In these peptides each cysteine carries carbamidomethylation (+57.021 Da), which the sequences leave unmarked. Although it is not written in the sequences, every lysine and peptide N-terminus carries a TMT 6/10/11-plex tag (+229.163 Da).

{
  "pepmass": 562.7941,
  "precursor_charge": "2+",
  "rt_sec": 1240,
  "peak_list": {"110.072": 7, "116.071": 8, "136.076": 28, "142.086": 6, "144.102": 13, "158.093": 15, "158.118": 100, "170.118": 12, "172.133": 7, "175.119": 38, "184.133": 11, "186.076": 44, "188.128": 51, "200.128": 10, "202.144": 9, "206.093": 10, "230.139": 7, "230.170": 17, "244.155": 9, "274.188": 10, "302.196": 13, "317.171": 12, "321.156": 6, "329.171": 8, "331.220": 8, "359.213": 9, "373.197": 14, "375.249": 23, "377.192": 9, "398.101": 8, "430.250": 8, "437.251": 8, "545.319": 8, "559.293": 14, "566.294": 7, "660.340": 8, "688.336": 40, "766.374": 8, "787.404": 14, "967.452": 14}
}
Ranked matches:
  EAEEVYR (very strong)
Modifications: only the fixed ones
Formula: C46[13C]4H78N11[15N]O17
Monoisotopic mass: 1123.5712 Da
Error: +2.1 ppm
Matched intensity: 35%
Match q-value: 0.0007
Protein match: Putative RNA-binding protein Luc7-like 2 (Luc7l2, Q7TNC4)
Location: 168-174
Taxon: Mus musculus
Neutral mass: 1123.574 Da
Annotated peaks: b4 at 688.336 | y1 at 175.119 | immonium Y at 136.076 | tag ion at 230.170 | y1-NH3 at 158.093 | b5 at 787.404 | b3 at 559.293 | b1 at 359.213 | y3 at 437.251 | b2 at 430.250 | a4 at 660.340 | y6 at 766.374 | a1 at 331.220 | y4 at 566.294 | y2-NH3 at 321.156

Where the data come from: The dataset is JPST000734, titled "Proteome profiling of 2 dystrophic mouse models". Source organism: Mus musculus. Experimental condition: strain: C57BL/6 background; material: tibialis anterior muscle; health: mixed: healthy and Duchenne muscular dystrophy models; multiplexed genotypes: wild type, mdx, mdx52 (3 mice each); fraction: IEF fraction 29. Proteolysis was carried out with trypsin. Spectra were recorded on Q Exactive using HCD fragmentation.